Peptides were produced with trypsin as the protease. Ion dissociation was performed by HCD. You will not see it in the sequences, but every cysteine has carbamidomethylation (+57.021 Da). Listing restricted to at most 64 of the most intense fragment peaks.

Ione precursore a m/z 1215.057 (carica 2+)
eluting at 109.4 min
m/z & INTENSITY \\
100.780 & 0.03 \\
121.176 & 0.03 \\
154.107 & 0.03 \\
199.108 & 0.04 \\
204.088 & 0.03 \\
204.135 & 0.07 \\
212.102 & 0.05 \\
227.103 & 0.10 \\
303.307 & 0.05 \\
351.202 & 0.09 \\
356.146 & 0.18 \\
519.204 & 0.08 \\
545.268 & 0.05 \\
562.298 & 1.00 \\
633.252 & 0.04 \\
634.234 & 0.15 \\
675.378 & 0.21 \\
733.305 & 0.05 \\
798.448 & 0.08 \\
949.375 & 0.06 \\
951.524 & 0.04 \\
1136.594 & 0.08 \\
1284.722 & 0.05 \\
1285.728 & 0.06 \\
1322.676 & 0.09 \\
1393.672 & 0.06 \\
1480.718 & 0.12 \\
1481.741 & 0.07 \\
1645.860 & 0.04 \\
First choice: SEPEEYDVSAGEGGAYIIPNFGK - 0.90
Chemical formula: C108H157N25O39 | Share of listed intensity explained: 81%
Annotation: 199.108 is int(EP-CO); 204.135 is y2; 212.102 is int(PN); 227.103 is int(EP); 351.202 is y3; 356.146 is int(EPE); 519.204 is int(PEEY); 545.268 is y5-NH3; 562.298 is y5; 634.234 is int(PEEYD); 675.378 is y6; 733.305 is int(PEEYDV); 949.375 is b8; 951.524 is y8; 1136.594 is y11; 1322.676 is y13; 1480.718 is y15